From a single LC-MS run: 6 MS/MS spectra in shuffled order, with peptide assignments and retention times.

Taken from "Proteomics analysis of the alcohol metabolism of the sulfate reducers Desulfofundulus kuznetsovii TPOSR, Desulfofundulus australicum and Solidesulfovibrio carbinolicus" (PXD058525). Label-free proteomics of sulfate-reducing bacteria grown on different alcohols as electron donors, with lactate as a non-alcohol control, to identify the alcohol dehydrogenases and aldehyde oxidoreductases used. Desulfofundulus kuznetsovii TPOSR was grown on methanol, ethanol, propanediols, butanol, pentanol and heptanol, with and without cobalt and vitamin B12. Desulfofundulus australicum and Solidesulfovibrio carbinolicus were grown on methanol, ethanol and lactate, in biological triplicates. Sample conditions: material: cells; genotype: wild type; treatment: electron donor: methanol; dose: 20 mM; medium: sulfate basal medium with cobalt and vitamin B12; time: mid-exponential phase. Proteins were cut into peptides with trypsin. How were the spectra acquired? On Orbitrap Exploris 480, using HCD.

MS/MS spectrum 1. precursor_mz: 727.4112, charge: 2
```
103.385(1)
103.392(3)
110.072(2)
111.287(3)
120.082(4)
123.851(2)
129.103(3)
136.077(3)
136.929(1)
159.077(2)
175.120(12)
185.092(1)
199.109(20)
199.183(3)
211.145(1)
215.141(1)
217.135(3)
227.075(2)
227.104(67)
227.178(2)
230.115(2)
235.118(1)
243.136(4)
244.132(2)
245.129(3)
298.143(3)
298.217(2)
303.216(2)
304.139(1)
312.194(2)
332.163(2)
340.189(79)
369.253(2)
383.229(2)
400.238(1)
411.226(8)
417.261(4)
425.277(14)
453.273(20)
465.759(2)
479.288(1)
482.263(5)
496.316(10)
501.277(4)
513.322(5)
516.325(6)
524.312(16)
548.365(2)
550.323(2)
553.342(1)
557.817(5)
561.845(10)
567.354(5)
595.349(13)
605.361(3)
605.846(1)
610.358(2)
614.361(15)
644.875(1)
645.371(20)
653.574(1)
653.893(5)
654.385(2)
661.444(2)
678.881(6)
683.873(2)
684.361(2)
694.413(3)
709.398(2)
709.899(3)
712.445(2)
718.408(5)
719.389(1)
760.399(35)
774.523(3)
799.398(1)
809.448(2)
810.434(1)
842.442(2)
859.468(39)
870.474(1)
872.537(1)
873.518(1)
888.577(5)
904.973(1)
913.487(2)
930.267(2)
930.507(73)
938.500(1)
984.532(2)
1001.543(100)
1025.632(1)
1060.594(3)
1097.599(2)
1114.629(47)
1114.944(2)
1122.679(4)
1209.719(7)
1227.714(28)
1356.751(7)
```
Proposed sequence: PELLAAVDEVNKR
Confidence: 0.99
Assigned peaks:
| m/z | ion |
|---|---|
| 175.120 | y1+ |
| 199.109 | a2+ |
| 199.183 | internal-LL-CO |
| 215.141 | internal-EL-CO |
| 227.104 | b2+ |
| 227.178 | internal-LL |
| 243.136 | internal-EL |
| 298.217 | internal-LLA |
| 303.216 | y2+ |
| 312.194 | a3+ |
| 340.189 | b3+ |
| 369.253 | internal-LLAA |
| 417.261 | y3+ |
| 425.277 | a4+ |
| 453.273 | b4+ |
| 465.759 | y8++ |
| 496.316 | a5+ |
| 501.277 | y9++ |
| 516.325 | y4+ |
| 524.312 | b5+ |
| 557.817 | y10++ |
| 567.354 | a6+ |
| 595.349 | b6+ |
| 605.361 | y11-H2O++ |
| 605.846 | y11-NH3++ |
| 614.361 | y11++ |
| 645.371 | y5+ |
| 678.881 | y12++ |
| 694.413 | b7+ |
| 718.408 | p-H2O++ |
| 760.399 | y6+ |
| 809.448 | b8+ |
| 842.442 | y7-NH3+ |
| 859.468 | y7+ |
| 913.487 | y8-NH3+ |
| 930.507 | y8+ |
| 1001.543 | y9+ |
| 1097.599 | y10-NH3+ |
| 1114.629 | y10+ |
| 1227.714 | y11+ |
| 1356.751 | y12+ |
Recorded at 41.8 min

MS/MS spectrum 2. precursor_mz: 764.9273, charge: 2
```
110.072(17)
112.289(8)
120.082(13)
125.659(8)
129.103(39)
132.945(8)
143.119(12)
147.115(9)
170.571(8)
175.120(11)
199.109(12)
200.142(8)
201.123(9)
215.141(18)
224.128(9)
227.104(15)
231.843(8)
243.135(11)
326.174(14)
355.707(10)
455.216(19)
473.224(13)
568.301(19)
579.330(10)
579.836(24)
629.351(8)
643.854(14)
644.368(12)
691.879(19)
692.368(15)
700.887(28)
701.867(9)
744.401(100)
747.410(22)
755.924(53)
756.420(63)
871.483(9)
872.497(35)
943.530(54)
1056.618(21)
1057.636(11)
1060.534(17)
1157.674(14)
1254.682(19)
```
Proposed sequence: ELETLAKPTRDQK
Confidence: 0.99
Assigned peaks:
| m/z | ion |
|---|---|
| 129.103 | y1-H2O+ |
| 147.115 | y1+ |
| 199.109 | internal-PT |
| 215.141 | a2+ |
| 243.135 | b2+ |
| 455.216 | b4-H2O+ |
| 473.224 | b4+ |
| 568.301 | b5-H2O+ |
| 579.330 | y10++ |
| 643.854 | y11++ |
| 691.879 | b12++ |
| 744.401 | y6+ |
| 755.924 | p-H2O++ |
| 756.420 | p-NH3++ |
| 872.497 | y7+ |
| 943.530 | y8+ |
| 1056.618 | y9+ |
| 1157.674 | y10+ |
| 1254.682 | b11+ |
Recorded at 48.1 min

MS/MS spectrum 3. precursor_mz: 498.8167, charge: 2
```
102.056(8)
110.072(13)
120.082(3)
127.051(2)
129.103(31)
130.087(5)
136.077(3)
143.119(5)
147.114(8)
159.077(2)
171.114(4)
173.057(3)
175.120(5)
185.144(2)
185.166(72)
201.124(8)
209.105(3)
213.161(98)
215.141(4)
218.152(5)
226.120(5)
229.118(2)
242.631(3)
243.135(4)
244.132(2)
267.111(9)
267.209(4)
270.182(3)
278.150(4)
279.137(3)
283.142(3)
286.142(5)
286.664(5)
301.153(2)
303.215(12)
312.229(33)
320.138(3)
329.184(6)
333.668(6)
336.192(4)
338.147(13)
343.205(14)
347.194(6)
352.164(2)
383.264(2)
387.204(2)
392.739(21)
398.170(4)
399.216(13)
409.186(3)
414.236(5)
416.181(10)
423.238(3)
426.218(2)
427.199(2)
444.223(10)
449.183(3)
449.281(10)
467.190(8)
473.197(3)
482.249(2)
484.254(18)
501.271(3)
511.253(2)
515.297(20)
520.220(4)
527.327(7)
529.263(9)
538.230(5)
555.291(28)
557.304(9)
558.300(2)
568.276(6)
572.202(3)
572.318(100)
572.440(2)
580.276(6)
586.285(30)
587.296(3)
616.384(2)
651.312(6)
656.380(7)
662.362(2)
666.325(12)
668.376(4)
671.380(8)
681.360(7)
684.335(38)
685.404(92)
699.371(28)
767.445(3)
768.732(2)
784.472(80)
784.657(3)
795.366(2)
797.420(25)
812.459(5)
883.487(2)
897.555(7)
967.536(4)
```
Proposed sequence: VLVLGPDRK
Confidence: 0.99
Assigned peaks:
| m/z | ion |
|---|---|
| 129.103 | y1-H2O+ |
| 130.087 | y1-NH3+ |
| 143.119 | internal-LG-CO |
| 147.114 | y1+ |
| 171.114 | internal-LG |
| 185.166 | a2+ |
| 213.161 | b2+ |
| 270.182 | internal-VLG |
| 278.150 | y5-NH3++ |
| 286.664 | y5++ |
| 303.215 | y2+ |
| 312.229 | b3+ |
| 343.205 | y6++ |
| 392.739 | y7++ |
| 449.281 | y8++ |
| 515.297 | y4+ |
| 555.291 | y5-NH3+ |
| 572.318 | y5+ |
| 668.376 | y6-NH3+ |
| 685.404 | y6+ |
| 767.445 | y7-NH3+ |
| 784.472 | y7+ |
| 897.555 | y8+ |
Recorded at 17.4 min

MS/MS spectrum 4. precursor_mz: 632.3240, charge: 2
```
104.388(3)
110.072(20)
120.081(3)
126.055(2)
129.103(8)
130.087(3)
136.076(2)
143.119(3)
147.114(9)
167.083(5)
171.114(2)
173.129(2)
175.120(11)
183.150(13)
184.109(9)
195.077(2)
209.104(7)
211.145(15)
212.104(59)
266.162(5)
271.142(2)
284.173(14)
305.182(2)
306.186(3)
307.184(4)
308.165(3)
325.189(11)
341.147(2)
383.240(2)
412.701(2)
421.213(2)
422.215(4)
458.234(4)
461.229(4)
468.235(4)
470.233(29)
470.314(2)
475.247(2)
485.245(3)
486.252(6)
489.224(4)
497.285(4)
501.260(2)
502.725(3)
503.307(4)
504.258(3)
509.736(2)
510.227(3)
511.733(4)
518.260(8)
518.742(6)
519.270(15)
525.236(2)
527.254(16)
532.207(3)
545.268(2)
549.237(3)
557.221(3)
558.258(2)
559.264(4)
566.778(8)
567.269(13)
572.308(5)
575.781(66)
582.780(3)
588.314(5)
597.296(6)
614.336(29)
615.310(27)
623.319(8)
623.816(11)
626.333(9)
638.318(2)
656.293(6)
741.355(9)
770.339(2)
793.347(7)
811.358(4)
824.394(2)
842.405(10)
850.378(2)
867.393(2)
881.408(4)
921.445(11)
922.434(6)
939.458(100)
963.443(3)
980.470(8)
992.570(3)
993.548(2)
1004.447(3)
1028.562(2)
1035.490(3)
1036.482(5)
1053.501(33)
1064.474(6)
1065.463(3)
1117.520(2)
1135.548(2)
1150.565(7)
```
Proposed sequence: IPNPTDENVHK
Confidence: 0.99
Assigned peaks:
| m/z | ion |
|---|---|
| 110.072 | imm H |
| 129.103 | y1-H2O+ |
| 130.087 | y1-NH3+ |
| 147.114 | y1+ |
| 183.150 | a2+ |
| 184.109 | internal-PN-CO |
| 211.145 | b2+ |
| 212.104 | internal-PN |
| 266.162 | y2-H2O+ |
| 284.173 | y2+ |
| 308.165 | b3-NH3+ |
| 325.189 | b3+ |
| 383.240 | y3+ |
| 412.701 | y7-H2O++ |
| 461.229 | y8-H2O++ |
| 470.233 | y8++ |
| 497.285 | y4+ |
| 518.742 | y9-NH3++ |
| 525.236 | internal-PNPTD |
| 527.254 | y9++ |
| 557.221 | internal-PTDEN |
| 566.778 | y10-H2O++ |
| 567.269 | y10-NH3++ |
| 575.781 | y10++ |
| 623.319 | p-H2O++ |
| 623.816 | p-NH3++ |
| 626.333 | y5+ |
| 638.318 | b6+ |
| 656.293 | internal-PTDENV |
| 741.355 | y6+ |
| 824.394 | y7-H2O+ |
| 842.405 | y7+ |
| 881.408 | b8+ |
| 921.445 | y8-H2O+ |
| 922.434 | y8-NH3+ |
| 939.458 | y8+ |
| 963.443 | b9-NH3+ |
| 980.470 | b9+ |
| 1035.490 | y9-H2O+ |
| 1036.482 | y9-NH3+ |
| 1053.501 | y9+ |
| 1150.565 | y10+ |
Recorded at 21.7 min

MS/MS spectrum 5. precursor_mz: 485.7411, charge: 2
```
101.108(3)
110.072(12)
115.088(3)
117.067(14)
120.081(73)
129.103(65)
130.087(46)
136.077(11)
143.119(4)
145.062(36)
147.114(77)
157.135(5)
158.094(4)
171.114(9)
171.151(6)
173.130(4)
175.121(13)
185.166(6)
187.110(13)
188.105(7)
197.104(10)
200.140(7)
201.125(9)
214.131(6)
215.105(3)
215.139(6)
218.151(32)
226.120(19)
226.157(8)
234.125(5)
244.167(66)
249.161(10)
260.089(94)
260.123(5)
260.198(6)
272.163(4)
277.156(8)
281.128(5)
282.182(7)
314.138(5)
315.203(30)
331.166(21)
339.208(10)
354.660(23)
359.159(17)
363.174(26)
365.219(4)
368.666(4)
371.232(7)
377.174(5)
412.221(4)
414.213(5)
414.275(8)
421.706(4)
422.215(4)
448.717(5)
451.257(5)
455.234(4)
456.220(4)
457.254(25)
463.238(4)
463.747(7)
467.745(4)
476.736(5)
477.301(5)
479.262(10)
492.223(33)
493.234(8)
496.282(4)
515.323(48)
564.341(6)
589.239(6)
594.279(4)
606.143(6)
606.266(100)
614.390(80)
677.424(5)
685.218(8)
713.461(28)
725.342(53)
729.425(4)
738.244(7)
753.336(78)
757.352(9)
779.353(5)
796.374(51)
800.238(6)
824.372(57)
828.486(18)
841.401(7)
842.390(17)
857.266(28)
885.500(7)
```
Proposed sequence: GRYDNFAK
Confidence: 0.99
Assigned peaks:
| m/z | ion |
|---|---|
| 101.108 | imm K |
| 120.081 | imm F |
| 129.103 | y1-H2O+ |
| 130.087 | y1-NH3+ |
| 136.077 | imm Y |
| 147.114 | y1+ |
| 197.104 | b2-NH3+ |
| 200.140 | y2-H2O+ |
| 201.125 | y2-NH3+ |
| 214.131 | b2+ |
| 218.151 | y2+ |
| 365.219 | y3+ |
| 377.174 | b6++ |
| 448.717 | y7-NH3++ |
| 476.736 | p-H2O++ |
| 479.262 | y4+ |
| 492.223 | b4+ |
| 589.239 | b5-NH3+ |
| 606.266 | b5+ |
| 725.342 | a6+ |
| 753.336 | b6+ |
| 757.352 | y6+ |
| 796.374 | a7+ |
| 824.372 | b7+ |
Recorded at 13.7 min

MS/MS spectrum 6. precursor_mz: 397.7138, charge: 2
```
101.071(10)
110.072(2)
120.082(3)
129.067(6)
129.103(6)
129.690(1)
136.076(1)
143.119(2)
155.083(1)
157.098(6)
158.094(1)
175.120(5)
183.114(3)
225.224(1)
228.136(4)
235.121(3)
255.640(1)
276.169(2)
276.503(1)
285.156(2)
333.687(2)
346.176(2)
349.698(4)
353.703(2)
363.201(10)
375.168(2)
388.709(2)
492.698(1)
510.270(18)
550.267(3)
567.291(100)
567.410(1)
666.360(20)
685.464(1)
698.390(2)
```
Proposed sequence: GAVGFSTR
Confidence: 0.99
Assigned peaks:
| m/z | ion |
|---|---|
| 101.071 | a2+ |
| 120.082 | imm F |
| 129.067 | b2+ |
| 129.103 | internal-VG-CO |
| 157.098 | internal-VG |
| 158.094 | y1-NH3+ |
| 175.120 | y1+ |
| 228.136 | b3+ |
| 255.640 | y4++ |
| 276.169 | y2+ |
| 285.156 | b4+ |
| 333.687 | y6++ |
| 346.176 | y3-NH3+ |
| 363.201 | y3+ |
| 388.709 | p-H2O++ |
| 510.270 | y4+ |
| 550.267 | y5-NH3+ |
| 567.291 | y5+ |
| 666.360 | y6+ |
Recorded at 19.9 min